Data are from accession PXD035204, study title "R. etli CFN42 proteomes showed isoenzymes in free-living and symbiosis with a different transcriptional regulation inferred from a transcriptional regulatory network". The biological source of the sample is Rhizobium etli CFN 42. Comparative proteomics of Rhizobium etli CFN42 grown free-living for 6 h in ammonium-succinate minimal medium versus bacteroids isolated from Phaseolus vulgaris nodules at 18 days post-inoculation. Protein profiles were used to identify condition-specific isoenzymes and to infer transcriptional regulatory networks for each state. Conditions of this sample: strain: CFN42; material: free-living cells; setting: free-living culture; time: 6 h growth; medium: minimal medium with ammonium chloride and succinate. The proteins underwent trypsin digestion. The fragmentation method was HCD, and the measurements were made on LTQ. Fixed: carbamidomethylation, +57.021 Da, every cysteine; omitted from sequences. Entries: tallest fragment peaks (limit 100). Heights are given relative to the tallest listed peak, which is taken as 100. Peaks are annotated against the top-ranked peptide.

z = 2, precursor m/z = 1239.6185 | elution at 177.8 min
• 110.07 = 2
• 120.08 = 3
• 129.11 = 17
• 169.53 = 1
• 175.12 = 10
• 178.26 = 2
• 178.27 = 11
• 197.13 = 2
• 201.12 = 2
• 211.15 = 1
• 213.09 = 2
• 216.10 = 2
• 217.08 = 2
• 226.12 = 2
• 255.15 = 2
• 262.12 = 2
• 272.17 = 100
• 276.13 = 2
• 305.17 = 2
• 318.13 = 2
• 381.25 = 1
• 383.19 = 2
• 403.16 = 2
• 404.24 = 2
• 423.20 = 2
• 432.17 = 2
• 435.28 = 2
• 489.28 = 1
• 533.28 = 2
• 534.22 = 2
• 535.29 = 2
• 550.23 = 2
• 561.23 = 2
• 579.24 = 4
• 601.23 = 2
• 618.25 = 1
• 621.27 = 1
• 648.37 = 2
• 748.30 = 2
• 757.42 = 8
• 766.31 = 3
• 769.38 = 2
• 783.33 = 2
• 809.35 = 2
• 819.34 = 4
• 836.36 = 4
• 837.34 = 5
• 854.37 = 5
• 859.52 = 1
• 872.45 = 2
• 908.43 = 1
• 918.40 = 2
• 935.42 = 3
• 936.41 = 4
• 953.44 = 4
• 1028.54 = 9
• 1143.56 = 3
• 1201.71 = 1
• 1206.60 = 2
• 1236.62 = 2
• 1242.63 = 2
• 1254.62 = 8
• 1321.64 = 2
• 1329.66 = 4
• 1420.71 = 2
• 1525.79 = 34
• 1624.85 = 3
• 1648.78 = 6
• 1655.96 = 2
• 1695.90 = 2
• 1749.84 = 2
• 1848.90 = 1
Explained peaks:
175.12  y1
272.17  y2
757.42  y7
872.45  y8
1028.54  y10
1143.56  y11
1242.63  y12
1329.66  y13
1525.79  y15
1624.85  y16
1695.90  y17
217.08  b2
318.13  b3
432.17  b4
579.24  b5
783.33  b7
854.37  b8
953.44  b9
255.15  y2-NH3
561.23  b5-H2O
618.25  b6-H2O
766.31  b7-NH3
836.36  b8-H2O
837.34  b8-NH3
935.42  b9-H2O
936.41  b9-NH3
197.13  int VP
201.12  int SI
213.09  int DP
216.10  int TN
262.12  int NF
276.13  int GFA
423.20  int FGFA
120.08  Imm-F
Peptide call: TDTNFGFAVPVSVDGVDGSILDPR
Est. probability: 0.99
Mods: none; Molecular formula: C109H168N28O38; Explained intensity: 70%; Backbone bonds with an ion: 15 of 23; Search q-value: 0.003; Species: Rhizobium etli; Precursor neutral mass: 2477.222 Da; Stretches of unproven order: T1-D2, G6-F7, P10-V11, G15-V16, G18-D22